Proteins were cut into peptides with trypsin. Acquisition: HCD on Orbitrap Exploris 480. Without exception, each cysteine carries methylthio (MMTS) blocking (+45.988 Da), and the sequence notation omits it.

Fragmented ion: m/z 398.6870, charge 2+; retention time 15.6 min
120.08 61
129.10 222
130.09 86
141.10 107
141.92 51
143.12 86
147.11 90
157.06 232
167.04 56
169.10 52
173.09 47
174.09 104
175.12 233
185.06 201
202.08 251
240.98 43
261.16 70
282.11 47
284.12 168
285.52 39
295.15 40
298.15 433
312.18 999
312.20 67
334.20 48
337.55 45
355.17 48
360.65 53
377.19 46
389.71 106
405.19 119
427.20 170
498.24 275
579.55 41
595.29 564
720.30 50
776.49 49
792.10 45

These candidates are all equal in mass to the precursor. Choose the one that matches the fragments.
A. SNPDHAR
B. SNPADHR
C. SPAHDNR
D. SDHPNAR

Candidate B, SNPADHR.

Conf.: 99%
Fragment assignments:
312.18  y2
595.29  y5
298.15  y5(2+)
498.24  y4
202.08  b2
175.12  y1
185.06  b2-17
427.20  y3
284.12  internal PAD
141.10  internal PA-28
174.09  a2
169.10  internal PA
355.17  y6(2+)
282.11  b3-17
295.15  y2-17